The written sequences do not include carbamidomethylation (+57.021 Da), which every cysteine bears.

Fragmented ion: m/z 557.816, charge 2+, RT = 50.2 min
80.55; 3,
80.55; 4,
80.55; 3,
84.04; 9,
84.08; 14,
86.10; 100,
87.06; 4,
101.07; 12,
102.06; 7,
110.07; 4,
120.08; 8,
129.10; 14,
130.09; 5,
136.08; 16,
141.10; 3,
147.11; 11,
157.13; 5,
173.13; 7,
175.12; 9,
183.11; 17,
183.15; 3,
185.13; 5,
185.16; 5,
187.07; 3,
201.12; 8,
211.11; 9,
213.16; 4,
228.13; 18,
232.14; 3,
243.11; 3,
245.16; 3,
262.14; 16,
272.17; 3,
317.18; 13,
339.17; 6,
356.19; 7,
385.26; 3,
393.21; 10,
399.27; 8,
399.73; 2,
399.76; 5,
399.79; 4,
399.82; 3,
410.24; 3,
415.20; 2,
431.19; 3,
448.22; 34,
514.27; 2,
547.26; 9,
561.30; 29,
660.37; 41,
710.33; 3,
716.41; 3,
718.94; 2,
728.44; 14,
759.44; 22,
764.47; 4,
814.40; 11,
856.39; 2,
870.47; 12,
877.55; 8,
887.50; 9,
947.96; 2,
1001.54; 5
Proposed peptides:
- LNQVVLWDK (confidence 99%)
Monoisotopic mass: 1113.6182 Da; Share of listed intensity explained: 63%; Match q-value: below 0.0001; Measured neutral mass: 1113.617 Da
Interpreted peaks:
80.55; 3 "none",
80.55; 4 "none",
80.55; 3 "none",
84.04; 9 "imm(Q-NH3)",
84.08; 14 "imm(K-NH3)",
86.10; 100 "imm(L/I)",
87.06; 4 "imm(N)",
101.07; 12 "imm(Q)",
102.06; 7 "none",
110.07; 4 "none",
120.08; 8 "none",
129.10; 14 "y1-H2O",
130.09; 5 "y1-NH3",
136.08; 16 "none",
141.10; 3 "none",
147.11; 11 "y1",
157.13; 5 "none",
173.13; 7 "none",
175.12; 9 "none",
183.11; 17 "none",
183.15; 3 "none",
185.13; 5 "none",
185.16; 5 "internal VL-CO",
187.07; 3 "none",
201.12; 8 "none",
211.11; 9 "b2-NH3",
213.16; 4 "internal VL",
228.13; 18 "b2",
232.14; 3 "none",
243.11; 3 "internal NQ",
245.16; 3 "none",
262.14; 16 "y2",
272.17; 3 "none",
317.18; 13 "none",
339.17; 6 "b3-NH3",
356.19; 7 "b3",
385.26; 3 "none",
393.21; 10 "none",
399.27; 8 "none",
399.73; 2 "none",
399.76; 5 "none",
399.79; 4 "none",
399.82; 3 "none",
410.24; 3 "none",
415.20; 2 "internal LWD",
431.19; 3 "y3-NH3",
448.22; 34 "y3",
514.27; 2 "none",
547.26; 9 "none",
561.30; 29 "y4",
660.37; 41 "y5",
710.33; 3 "none",
716.41; 3 "none",
718.94; 2 "none",
728.44; 14 "none",
759.44; 22 "y6",
764.47; 4 "none",
814.40; 11 "none",
856.39; 2 "none",
870.47; 12 "y7-NH3",
877.55; 8 "none",
887.50; 9 "y7",
947.96; 2 "none",
1001.54; 5 "y8"

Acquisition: Sampled organism(s): Schistosoma mansoni. Sample details: material: esophageal fragment of adult worm; time: adult, 45 days after mouse infection. The protein sample was treated with trypsin for digestion. Instrument | Q Exactive HF.